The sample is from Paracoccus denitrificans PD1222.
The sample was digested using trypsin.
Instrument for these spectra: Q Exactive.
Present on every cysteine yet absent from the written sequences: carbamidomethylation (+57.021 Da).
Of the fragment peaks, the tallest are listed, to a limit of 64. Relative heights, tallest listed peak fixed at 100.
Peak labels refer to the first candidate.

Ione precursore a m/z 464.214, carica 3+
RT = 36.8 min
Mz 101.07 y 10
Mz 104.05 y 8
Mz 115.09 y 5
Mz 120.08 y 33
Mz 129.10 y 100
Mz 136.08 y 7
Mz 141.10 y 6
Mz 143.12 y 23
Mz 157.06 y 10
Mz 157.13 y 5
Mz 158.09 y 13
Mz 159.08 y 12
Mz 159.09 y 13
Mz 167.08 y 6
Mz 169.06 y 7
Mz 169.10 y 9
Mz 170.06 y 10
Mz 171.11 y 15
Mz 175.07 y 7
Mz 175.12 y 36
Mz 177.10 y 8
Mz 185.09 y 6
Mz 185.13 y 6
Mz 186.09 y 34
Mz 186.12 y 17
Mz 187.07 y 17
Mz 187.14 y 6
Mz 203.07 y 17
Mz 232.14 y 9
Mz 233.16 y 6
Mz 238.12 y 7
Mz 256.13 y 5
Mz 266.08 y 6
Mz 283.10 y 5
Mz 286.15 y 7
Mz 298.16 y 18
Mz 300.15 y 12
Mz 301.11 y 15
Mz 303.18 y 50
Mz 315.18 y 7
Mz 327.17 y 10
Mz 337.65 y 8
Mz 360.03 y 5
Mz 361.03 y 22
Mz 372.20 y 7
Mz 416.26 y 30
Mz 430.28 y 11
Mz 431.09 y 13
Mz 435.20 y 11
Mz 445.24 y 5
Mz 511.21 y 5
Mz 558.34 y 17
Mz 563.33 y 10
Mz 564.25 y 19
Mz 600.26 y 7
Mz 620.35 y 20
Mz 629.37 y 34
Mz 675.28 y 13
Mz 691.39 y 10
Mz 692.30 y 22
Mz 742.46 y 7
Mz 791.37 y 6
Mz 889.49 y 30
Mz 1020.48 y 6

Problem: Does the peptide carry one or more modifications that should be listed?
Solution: No modifications to list.

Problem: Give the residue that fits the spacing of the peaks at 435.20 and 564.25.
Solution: The observed gap, 129.05, agrees with the residue mass of glutamate (E), 129.04.

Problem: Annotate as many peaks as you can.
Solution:
m/z 175.12: y1
m/z 435.20: y3
m/z 564.25: y4
m/z 692.30: y5
m/z 791.37: y6
m/z 1020.48: y9
m/z 203.07: b2
m/z 600.26: b7
m/z 158.09: y1-17
m/z 286.15: y2-18
m/z 675.28: y5-17
m/z 337.65: y5-18^2+
m/z 511.21: b6-18
m/z 175.07: a2
m/z 238.12: int. APS-18
m/z 256.13: int. APS
m/z 327.17: int. APSA
m/z 101.07: imm Q
m/z 104.05: imm M

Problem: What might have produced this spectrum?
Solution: SDAPSAAVQEMER (very strong)
Probable second peptide in the scan: GKWKPTAGFIAGR/3 at m/z 463.60, with b2 186.12, y2 232.14, y3 303.18, b3 372.20, y4 416.26, y5 563.33, y6 620.35, y7 691.39, y9 889.49